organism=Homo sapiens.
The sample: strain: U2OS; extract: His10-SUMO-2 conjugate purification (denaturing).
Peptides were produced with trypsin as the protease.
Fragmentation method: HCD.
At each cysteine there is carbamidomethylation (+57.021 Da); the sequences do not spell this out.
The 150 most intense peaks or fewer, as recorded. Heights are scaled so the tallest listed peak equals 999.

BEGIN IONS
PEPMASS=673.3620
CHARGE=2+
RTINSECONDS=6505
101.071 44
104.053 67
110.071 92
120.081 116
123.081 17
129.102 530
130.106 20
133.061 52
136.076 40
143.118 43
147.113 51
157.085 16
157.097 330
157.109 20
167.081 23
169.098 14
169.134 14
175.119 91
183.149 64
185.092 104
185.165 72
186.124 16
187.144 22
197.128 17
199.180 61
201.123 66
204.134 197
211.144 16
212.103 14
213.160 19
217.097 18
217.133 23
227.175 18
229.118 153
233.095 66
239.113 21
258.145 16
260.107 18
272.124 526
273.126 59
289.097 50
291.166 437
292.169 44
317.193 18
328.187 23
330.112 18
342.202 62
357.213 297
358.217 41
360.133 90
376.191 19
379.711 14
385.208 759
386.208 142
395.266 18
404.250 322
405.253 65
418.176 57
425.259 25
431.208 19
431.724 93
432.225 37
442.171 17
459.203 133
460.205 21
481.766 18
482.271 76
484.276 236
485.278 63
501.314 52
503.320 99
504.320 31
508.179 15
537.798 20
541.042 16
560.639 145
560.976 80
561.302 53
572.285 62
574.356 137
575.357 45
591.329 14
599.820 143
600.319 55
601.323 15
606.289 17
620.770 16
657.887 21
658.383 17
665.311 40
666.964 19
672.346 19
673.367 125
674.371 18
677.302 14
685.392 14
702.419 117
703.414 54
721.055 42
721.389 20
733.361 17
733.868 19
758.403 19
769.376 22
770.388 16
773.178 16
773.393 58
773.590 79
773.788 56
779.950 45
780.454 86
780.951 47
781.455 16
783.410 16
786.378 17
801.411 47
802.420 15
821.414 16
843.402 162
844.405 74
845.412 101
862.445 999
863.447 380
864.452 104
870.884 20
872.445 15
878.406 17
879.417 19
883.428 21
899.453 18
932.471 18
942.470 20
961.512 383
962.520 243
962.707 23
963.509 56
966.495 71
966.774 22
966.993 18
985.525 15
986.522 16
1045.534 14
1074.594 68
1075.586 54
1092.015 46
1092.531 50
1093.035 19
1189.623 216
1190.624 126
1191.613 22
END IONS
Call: (+43.01)-IDLVCQAVLSGK
Chance of being right: 99%
Close rivals: nothing close
Modifications: carbamylation on the N-terminus
Precursor error: +1.7 ppm
Explained intensity: 70%
Source protein: Chromodomain-helicase-DNA-binding protein 8 (CHD8, Q9HCK8)
Neutral mass: 1344.709 Da
Residues whose order the peaks leave open: none
Marked peaks: 101.071 imm. Q | 129.102 a1 | 130.106 a1 isotope | 147.113 y1 | 157.097 b1 | 185.165 internal-LV-28 | 186.124 y2-18 | 201.123 internal-LS | 204.134 y2 | 213.160 internal-LV | 229.118 internal-DL | 258.145 internal-LSG | 260.107 internal-VC | 272.124 b2 | 273.126 b2 isotope | 289.097 internal-CQ | 291.166 y3 | 292.169 y3 isotope | 328.187 internal-DLV | 357.213 a3 | 358.217 a3 isotope | 360.133 internal-CQA | 385.208 b3 | 386.208 b3 isotope | 404.250 y4 | 405.253 y4 isotope | 431.724 y8^2 | 432.225 y8^2 isotope | 459.203 internal-VCQA | 460.205 internal-VCQA isotope | 484.276 b4 | 485.278 b4 isotope | 503.320 y5 | 504.320 y5 isotope | 537.798 y10^2 | 574.356 y6 | 575.357 y6 isotope | 685.392 y7-17 | 702.419 y7 | 843.402 b7 | 844.405 b7 isotope | 845.412 y8-17 | 862.445 y8 | 863.447 y8 isotope | 864.452 y8 2nd isotope | 942.470 b8 | 961.512 y9 | 962.520 y9 isotope | 1074.594 y10 | 1189.623 y11 | 1190.624 y11 isotope